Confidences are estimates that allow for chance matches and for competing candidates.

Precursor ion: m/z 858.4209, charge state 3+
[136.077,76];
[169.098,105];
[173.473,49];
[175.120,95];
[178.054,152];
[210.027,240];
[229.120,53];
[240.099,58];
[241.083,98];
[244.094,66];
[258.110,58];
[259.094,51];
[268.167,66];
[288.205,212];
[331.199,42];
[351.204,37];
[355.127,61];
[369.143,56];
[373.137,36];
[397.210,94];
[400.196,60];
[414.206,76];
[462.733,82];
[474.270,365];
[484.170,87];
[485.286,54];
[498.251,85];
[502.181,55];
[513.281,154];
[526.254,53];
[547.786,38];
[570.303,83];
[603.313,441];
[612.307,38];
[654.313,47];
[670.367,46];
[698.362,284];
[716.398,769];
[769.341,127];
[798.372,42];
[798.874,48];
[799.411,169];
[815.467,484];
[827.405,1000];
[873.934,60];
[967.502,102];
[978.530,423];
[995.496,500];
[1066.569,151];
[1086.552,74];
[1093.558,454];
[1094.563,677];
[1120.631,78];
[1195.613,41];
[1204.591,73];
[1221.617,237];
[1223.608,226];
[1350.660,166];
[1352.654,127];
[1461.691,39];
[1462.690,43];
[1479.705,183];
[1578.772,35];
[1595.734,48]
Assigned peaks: y1+ +R 175.120, y2+ +L 288.205, y4+ +GE 474.270, y5+ +E 603.313, y6+ +I 716.398, y7+ +V 815.467, y8+ +Y 978.530, y9+ +D 1093.558, y10+ +Q 1221.617, y11+ +E 1350.660, y12+ +E 1479.705, y13+ +V 1578.772, y15++ +PA 873.934, b3+ +REN 400.196, b4+ +I 513.281, b5+ +G 570.303, b6+ +Q 698.362, b7+ +E 827.405, b7++ 414.206, b8++ +P 462.733, b9+ +A 995.496, b9++ 498.251, b10+ +V 1094.563, b10++ 547.786, b11+ +E 1223.608, b11++ 612.307, b12+ +E 1352.654, b14+ +QD 1595.734, b14++ 798.372, y10-NH3+ 1204.591, y12-H2O+ 1461.691, b13-H2O+ 1462.690, a4+ 485.286, a6+ 670.367, a7+ 799.411, a9+ 967.502, a10+ 1066.569, a11+ 1195.613, int. PA 169.098, int. VE 229.120, int. QE-H2O 240.099, int. EE-H2O 241.083, int. EN 244.094, int. QE 258.110, int. EE 259.094, int. PAV 268.167, int. EQD-H2O 355.127, int. EQD 373.137, int. EPAV 397.210, int. EEQD 502.181, int. PAVEE 526.254, int. PAVEEQ 654.313, immonium Y 136.077, b14++ M+1 798.874
ID: RENIGQEPAVEEQDYVIEGELR
Probability correct: 99%
Chemical formula: C109H173N31O41 | Error: +0.1 ppm | Bonds covered: 18 of 21 | Order taken from the database: R1-N3, G19-E20

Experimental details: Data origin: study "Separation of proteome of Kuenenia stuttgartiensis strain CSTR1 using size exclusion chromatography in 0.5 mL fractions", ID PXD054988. Taxonomy: Candidatus Kuenenia stuttgartensis. The sample: run type: fraction series; strain: CSTR1; material: cell extract; extract: size exclusion fraction F3 (0.5 mL); fraction: F3. Proteins were proteolysed with trypsin. Instrument and fragmentation method: Orbitrap Fusion, HCD.